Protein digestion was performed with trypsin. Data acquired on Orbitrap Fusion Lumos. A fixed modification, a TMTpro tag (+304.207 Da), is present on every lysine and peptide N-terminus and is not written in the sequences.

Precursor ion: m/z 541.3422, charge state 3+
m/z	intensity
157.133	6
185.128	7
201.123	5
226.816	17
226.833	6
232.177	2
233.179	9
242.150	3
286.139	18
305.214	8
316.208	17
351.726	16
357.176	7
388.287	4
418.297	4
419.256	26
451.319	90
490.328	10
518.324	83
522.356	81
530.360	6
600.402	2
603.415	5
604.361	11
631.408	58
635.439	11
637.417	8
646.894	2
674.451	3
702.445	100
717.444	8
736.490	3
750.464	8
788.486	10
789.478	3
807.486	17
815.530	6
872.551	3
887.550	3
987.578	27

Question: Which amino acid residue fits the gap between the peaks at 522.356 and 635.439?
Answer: The difference is 113.083, which corresponds to leucine or isoleucine (L/I), residue mass 113.084.

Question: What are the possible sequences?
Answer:
- NVLALGDLAK (prob. 99%)

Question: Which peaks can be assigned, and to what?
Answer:
451.319: y1
522.356: y2
635.439: y3
750.464: y4
807.486: y5
419.256: b1
518.324: b2
631.408: b3
702.445: b4
815.530: b5
872.551: b6
987.578: b7
789.478: y5-H2O
490.328: a2
603.415: a3
674.451: a4
157.133: internal-LA-CO
185.128: internal-LA
242.150: internal-ALG
286.139: internal-LGD
357.176: internal-ALGD
305.214: intact tag

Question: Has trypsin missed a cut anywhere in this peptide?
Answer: None present.

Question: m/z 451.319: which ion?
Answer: Peak at m/z 451.319, assigned y1: the last residue (K), charge 1+.

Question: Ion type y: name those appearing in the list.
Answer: y1, y2, y3, y4 and y5.